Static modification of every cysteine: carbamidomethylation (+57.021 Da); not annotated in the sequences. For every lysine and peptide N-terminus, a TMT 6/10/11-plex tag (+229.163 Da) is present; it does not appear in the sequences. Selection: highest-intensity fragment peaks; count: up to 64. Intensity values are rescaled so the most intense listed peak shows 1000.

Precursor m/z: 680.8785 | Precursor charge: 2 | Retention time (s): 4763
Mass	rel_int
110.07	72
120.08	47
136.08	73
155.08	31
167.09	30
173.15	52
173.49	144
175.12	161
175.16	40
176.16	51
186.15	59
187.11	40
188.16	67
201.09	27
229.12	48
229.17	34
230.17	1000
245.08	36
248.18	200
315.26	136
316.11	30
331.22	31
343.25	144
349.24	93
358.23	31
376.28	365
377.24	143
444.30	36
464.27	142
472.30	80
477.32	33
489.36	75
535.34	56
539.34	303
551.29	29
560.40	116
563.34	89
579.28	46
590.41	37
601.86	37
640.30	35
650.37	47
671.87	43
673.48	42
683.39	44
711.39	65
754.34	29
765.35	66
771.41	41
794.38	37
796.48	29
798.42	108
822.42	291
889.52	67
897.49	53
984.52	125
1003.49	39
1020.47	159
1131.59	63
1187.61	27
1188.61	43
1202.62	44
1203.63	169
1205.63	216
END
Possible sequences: {"FSVSGDYK": "99%"}
Mods: only the fixed ones
Chemical formula: C57[13C]8H99N11[15N]2O18
Theoretical neutral mass: 1359.7440 Da
Mass error: -1.1 ppm
Residues the ladder does not order: G5-D6
Identified fragments:
ion	m/z
imm(F)	120.08
imm(Y)	136.08
cleaved tag	230.17
a1	349.24
y1	376.28
b1	377.24
b2	464.27
a3	535.34
y2	539.34
b3	563.34
b4	650.37
prec-H2O²⁺	671.87
y4	711.39
y5	798.42
b6	822.42
y6	897.49
y7	984.52
Probably co-isolated: LPENLYNDR (2+, m/z 681.86): y1 175.12, b4 683.39, y6 794.38, b5 796.48, y8 1020.47, b8 1188.61

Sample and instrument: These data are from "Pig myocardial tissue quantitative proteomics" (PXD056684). The sample originates from Sus scrofa domesticus. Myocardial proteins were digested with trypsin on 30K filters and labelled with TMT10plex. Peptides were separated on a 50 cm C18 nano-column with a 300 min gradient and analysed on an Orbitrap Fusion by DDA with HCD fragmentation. Sample conditions: strain: Large White; material: myocardial tissue. For digestion, trypsin was used. For these measurements the instrument was Orbitrap Fusion and fragmentation was done by HCD.